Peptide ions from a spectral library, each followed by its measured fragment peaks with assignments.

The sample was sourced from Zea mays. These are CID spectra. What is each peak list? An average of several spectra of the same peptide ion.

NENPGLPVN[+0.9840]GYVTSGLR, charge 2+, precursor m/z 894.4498
244.089|11 <b2>; 358.130|20 <b3>; 495.174|6 <b5-NH3>; 511.244|6; 512.206|16 <b5>; 513.203|6 <b5+i>
533.296|11 <y5>; 580.279|9; 597.291|29 <a6>; 608.257|41 <b6-NH3>; 625.286|100 <b6>; 632.364|7 <y6>
715.877|71 <y14^2>; 772.896|33 <y15^2>; 773.397|36 <y15^2+i>; 795.420|6 <y7>; 821.409|9 <b8>; 852.448|12 <y8>
885.440|12 <prec-H2O^2>; 885.928|20 <prec-NH3^2>; 896.420|18; 967.475|22 <y9>; 1163.595|87 <y11>; 1430.749|15 <y14>
Est. probability: 0.99

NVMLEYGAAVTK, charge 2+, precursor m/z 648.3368
186.121|10 <a2>; 214.114|14 <b2>; 217.132|7; 248.156|7 <y2>; 272.155|6 <int. AVT>; 300.186|6
345.152|31 <b3>; 347.221|8 <y3>; 353.211|13; 363.158|6 <int. YGAA>; 371.221|15; 374.167|9 <int. MLE>
418.259|13 <y4>; 458.237|11 <b4>; 474.191|5; 484.304|8; 489.294|10 <y5>; 492.201|6
511.281|5; 546.315|39 <y6>; 556.336|7; 563.272|6; 587.277|11 <b5>; 591.268|9
596.299|7; 605.284|8; 639.814|6 <prec-NH3^2>; 653.388|56; 665.286|5; 704.350|8
709.377|73 <y7>; 736.323|11; 740.419|41; 811.455|56; 820.408|14 <y8-H2O>; 836.393|4
838.418|100 <y8>; 924.538|20; 951.501|91 <y9>; 995.575|8; 1082.541|94 <y10>; 1082.602|26
1191.594|9
Est. probability: 0.99

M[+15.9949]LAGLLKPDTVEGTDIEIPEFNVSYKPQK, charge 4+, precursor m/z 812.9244
201.121|8; 261.121|16 <b2>; 274.148|9; 321.193|10; 322.170|8; 332.156|12 <b3>
344.170|9; 359.164|8; 372.217|13 <y3>; 403.137|9 <int. EGTD>; 407.265|11; 459.197|10 <int. TDIE>
472.191|8; 488.244|10; 493.232|14; 508.254|9; 544.336|8; 546.206|12
547.781|10; 553.245|8; 554.247|8; 554.283|10; 555.321|8; 555.793|13 <y9^2>
561.280|9; 564.292|16; 564.326|10; 587.283|10 <int. PEFNV>; 601.306|50; 606.840|8
613.799|13; 649.824|11; 653.323|11; 659.346|10; 660.323|14 <y11-NH3^2>; 663.371|14 <y5>
664.365|9 <y5+i>; 665.342|9; 667.306|8; 667.343|9; 668.839|65 <y11^2>; 671.346|15 <b13^2>
678.826|12; 683.315|10; 693.273|20; 699.807|9; 725.871|34; 728.352|9
735.297|8; 737.367|9; 738.833|8; 743.446|12 <b7>; 747.381|13; 750.402|28 <y6>
758.335|9; 770.385|11 <b15-H2O^2>; 770.899|14 <b15-H2O^2+i>; 771.404|17 <b15-H2O^2+2i>; 779.384|34 <b15^2>; 789.912|9 <y13^2>
790.401|12 <y13^2+i>; 797.422|12; 804.412|11; 804.932|100; 814.721|9; 821.350|9
828.927|8; 829.454|10; 847.391|12; 848.453|9; 850.474|22; 854.470|8
891.440|20 <b17-H2O^2>; 897.505|9; 900.448|21 <b17^2>; 903.952|12 <y15^2>; 907.410|9; 916.464|9 <y24^3>
930.521|18; 933.189|8; 945.500|36 <y8-H2O>; 954.522|8; 962.470|11; 974.494|12 <y17-NH3^2>
975.781|10; 983.532|9; 992.411|8; 997.870|10; 1025.525|9; 1028.557|9
1038.494|8 <y18-H2O^2>; 1046.552|9; 1047.569|16; 1058.584|12; 1114.547|8; 1155.635|12 <b11>
1159.609|8; 1172.533|8; 1336.672|16 <y11>; 1338.700|10
Est. probability: 0.99

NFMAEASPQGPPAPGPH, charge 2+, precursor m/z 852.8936
247.100|5; 253.118|5 <y2>; 262.117|7 <b2>; 310.140|5 <y3>; 331.107|5; 360.129|7
393.155|21 <b3>; 407.199|11 <y4>; 408.195|4 <y4+i>; 447.161|6 <b4-NH3>; 464.193|24 <b4>; 465.187|8
477.742|5 <y10^2>; 521.220|5; 522.251|4; 532.220|5; 565.240|13 <a5>; 575.283|10 <y6>
590.279|14; 593.230|22 <b5>; 595.288|5; 598.221|10; 611.916|5; 621.251|5
621.790|5; 636.277|9 <a6>; 644.260|5; 647.239|12 <b6-NH3>; 648.250|11 <b6-NH3+i>; 654.762|6
655.254|5; 657.312|10; 664.266|29 <b6>; 672.338|29 <y7>; 682.315|5; 683.185|5
704.328|13; 706.271|9; 713.716|6; 713.801|14 <y15-NH3^2>; 714.293|24; 717.785|5
718.356|5; 722.327|12 <y15^2>; 727.297|5; 729.357|20 <y8>; 732.783|5; 734.287|22 <b7-NH3>
734.303|21; 751.300|30 <b7>; 754.306|8; 795.096|6; 802.355|12; 803.895|10
804.909|6; 813.719|5; 821.885|6; 822.600|13; 826.606|37; 826.853|47
826.905|9; 827.057|12; 827.105|41; 827.716|9; 829.060|5; 833.341|5
843.413|5; 843.849|12; 844.369|25 <prec-NH3^2>; 847.404|6; 848.346|9 <b8>; 854.739|21
855.026|8; 855.723|6; 859.849|5; 862.396|6; 879.380|5; 908.402|4
926.933|9; 954.465|100 <y10>; 965.505|5; 967.413|6; 968.080|6; 1019.794|6
1023.503|7 <y11-H2O>; 1041.491|34 <y11>; 1044.447|6; 1050.502|6; 1050.774|5; 1053.793|5
1054.976|7; 1091.474|6; 1108.175|5; 1112.520|5 <y12>; 1113.528|14; 1115.565|6
1149.075|7; 1241.572|10 <y13>; 1312.618|18 <y14>; 1316.613|8
Est. probability: 0.99

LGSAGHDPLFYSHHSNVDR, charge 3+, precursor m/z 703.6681
315.164|13; 326.159|22; 495.260|28; 503.250|14 <y4>; 557.758|22 <y9^2>; 575.594|42
590.283|63 <y5>; 631.281|17 <y10^2>; 638.279|53 <b7>; 646.956|37 <y17^3>; 647.290|57 <y17^3+i>; 665.964|56 <y18^3>
688.327|18; 691.647|23; 692.315|22; 697.659|44 <prec-H2O^3>; 697.985|68 <prec-NH3^3>; 727.343|100 <y6>
736.350|84 <y12^2>; 760.351|25 <b14^2>; 793.862|50 <y13^2>; 862.887|20; 864.402|19 <y7>; 865.402|23
890.903|65 <y15^2>; 891.400|78 <y15^2+i>; 905.419|18; 951.435|21 <y8>; 952.446|26; 967.477|24 <a10>
967.935|37 <b18^2>; 995.481|26 <b10>; 998.432|26 <y18^2>; 999.446|29
Est. probability: 0.99

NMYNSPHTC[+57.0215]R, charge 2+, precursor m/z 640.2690
218.092|12 <a2>; 229.060|2 <b2-NH3>; 246.087|9 <b2>; 278.107|3 <int. YN>; 335.146|7 <y2>; 335.652|3 <y5^2>
350.112|2; 365.139|4 <int. YNS>; 370.165|1 <y6-H2O^2>; 379.169|4 <y6^2>; 391.138|3 <b3-H2O>; 392.121|4 <b3-NH3>
409.147|28 <b3>; 411.148|2; 419.133|3; 436.189|20 <y3>; 478.169|3; 505.237|5
506.161|5 <b4-NH3>; 508.714|5 <y8-H2O^2>; 509.206|8 <y8-NH3^2>; 517.719|26 <y8^2>; 522.706|3; 523.190|10 <b4>
556.222|4 <y4-NH3>; 565.202|3; 573.247|14 <y4>; 574.200|2; 574.727|5 <y9-NH3^2>; 579.226|8
580.222|7; 582.224|3 <a5>; 583.238|23 <y9^2>; 588.231|19; 592.208|3 <b5-H2O>; 593.196|4 <b5-NH3>
601.233|3; 610.218|14 <b5>; 610.740|2; 614.226|7; 622.740|7; 623.235|13
631.252|16 <prec-H2O^2>; 631.747|33 <prec-NH3^2>; 652.286|4 <y5-H2O>; 653.279|6 <y5-NH3>; 670.298|100 <y5>; 700.287|2
739.316|4 <y6-H2O>; 740.307|4 <y6-NH3>; 757.330|65 <y6>; 767.306|2; 816.333|3 <a7>; 827.307|4 <b7-NH3>
837.332|3; 844.329|6 <b7>; 853.357|5 <y7-H2O>; 854.347|12 <y7-NH3>; 871.370|85 <y7>; 881.360|7
882.346|8; 945.381|3 <b8>; 1016.422|4 <y8-H2O>; 1017.410|11 <y8-NH3>; 1034.432|61 <y8>; 1044.415|3
1045.409|7; 1175.459|3; 1176.445|3
Est. probability: 0.99